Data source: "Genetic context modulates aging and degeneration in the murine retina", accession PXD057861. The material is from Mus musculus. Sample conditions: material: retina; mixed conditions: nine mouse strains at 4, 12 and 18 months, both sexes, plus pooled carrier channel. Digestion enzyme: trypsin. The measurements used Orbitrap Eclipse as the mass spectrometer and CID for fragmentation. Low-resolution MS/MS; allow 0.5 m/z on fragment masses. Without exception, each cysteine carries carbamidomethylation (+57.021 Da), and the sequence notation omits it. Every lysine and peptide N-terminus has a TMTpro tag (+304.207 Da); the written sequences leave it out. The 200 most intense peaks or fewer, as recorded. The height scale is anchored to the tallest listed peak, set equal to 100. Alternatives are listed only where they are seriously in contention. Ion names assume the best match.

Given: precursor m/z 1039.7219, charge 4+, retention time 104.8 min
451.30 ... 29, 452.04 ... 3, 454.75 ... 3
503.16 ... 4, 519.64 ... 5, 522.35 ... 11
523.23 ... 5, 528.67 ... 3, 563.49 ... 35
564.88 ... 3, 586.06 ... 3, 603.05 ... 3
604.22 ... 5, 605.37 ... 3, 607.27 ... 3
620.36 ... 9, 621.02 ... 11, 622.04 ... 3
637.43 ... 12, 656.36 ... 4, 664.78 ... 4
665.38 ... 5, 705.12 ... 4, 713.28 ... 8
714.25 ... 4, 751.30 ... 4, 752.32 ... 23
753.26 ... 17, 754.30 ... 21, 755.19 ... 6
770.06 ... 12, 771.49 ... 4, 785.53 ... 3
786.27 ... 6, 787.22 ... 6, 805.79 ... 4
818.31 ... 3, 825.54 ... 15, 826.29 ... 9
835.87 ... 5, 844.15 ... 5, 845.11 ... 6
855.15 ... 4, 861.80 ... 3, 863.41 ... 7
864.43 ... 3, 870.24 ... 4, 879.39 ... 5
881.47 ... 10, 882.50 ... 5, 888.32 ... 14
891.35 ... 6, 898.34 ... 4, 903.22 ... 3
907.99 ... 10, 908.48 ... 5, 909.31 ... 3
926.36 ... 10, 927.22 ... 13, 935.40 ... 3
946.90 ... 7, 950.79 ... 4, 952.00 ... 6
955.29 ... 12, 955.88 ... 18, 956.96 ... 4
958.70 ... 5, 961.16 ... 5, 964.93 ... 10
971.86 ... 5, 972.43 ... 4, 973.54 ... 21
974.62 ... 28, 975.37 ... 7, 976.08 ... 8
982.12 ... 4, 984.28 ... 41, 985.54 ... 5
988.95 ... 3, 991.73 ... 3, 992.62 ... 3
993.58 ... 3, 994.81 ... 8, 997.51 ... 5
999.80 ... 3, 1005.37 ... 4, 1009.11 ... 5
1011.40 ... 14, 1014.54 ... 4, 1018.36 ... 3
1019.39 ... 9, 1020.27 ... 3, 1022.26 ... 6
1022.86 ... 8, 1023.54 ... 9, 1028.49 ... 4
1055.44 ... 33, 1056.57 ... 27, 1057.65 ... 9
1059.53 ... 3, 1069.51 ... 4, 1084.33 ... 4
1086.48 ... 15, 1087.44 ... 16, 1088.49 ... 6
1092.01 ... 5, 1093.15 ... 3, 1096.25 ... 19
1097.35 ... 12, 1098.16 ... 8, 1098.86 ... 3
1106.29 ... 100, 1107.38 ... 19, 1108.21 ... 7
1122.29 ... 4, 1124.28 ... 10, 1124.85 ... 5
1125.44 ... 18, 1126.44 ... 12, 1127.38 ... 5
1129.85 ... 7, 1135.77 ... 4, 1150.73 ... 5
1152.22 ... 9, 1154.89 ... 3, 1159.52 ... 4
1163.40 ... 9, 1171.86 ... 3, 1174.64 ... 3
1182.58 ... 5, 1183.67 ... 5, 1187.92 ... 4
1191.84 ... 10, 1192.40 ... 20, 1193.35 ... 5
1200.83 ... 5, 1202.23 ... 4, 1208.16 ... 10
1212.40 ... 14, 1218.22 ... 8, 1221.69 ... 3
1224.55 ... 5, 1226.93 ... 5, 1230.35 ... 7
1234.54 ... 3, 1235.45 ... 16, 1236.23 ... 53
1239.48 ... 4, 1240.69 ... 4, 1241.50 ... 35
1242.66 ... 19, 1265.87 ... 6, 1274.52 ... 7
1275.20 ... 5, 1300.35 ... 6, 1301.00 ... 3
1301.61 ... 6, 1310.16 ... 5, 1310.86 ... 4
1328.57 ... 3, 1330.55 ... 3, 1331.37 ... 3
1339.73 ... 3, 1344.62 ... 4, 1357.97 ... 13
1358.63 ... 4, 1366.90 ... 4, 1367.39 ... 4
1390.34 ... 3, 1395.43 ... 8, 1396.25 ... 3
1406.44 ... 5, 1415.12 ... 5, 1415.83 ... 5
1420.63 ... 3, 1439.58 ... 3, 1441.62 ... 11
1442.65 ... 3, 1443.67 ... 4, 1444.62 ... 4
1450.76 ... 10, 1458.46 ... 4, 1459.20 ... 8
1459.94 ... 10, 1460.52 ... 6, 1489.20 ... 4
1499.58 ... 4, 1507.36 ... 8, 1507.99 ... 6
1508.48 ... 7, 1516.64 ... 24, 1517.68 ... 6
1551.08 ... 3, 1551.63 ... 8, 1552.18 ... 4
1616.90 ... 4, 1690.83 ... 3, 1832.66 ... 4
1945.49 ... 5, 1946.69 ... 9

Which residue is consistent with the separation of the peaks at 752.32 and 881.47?
Peak-to-peak difference 129.15; matches glutamate (E), residue mass 129.04.

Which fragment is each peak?
451.30 = y1, 522.35 = y2, 523.23 = y2 M+1, 563.49 = y7++, 620.36 = y8++ or y3-NH3, 637.43 = y3, 752.32 = y4, 754.30 = b4, 755.19 = b4 M+1, 770.06 = y12++, 863.41 = y5-H2O, 881.47 = y5, 882.50 = y5 M+1, 926.36 = b6, 955.29 = y16++, 973.54 = b15++, 984.28 = y17++, 1011.40 = y6-NH3, 1028.49 = y6, 1055.44 = b7, 1056.57 = b7 M+1, 1086.48 = b17-H2O++, 1106.29 = y19++, 1124.28 = b18++, 1125.44 = y7, 1126.44 = y7 M+1, 1163.40 = y20++, 1191.84 = y21++, 1224.55 = b8-NH3, 1235.45 = y22++, 1239.48 = y8, 1241.50 = b8, 1242.66 = b8 M+1, 1328.57 = b9, 1395.43 = b24++, 1443.67 = b10, 1444.62 = b10 M+1, 1516.64 = b27++, 1551.63 = y27++

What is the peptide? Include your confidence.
{"GQTYATEWSDDESGNPFGGNEANGGANPFEDDAK": "99%"}

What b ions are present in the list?
b4, b6, b7, b8, b9, b10, b15, b18, b24 and b27.

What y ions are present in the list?
y1, y2, y3, y4, y5, y6, y7, y8, y12, y16, y17, y19, y20, y21, y22 and y27.

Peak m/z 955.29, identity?
It is y16++ at m/z 955.29: the last 16 residues (GNEANGGANPFEDDAK), charge 2+.

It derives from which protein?
Protein kinase C and casein kinase substrate in neurons protein 1 (Pacsin1, Q61644), residues 350 to 383.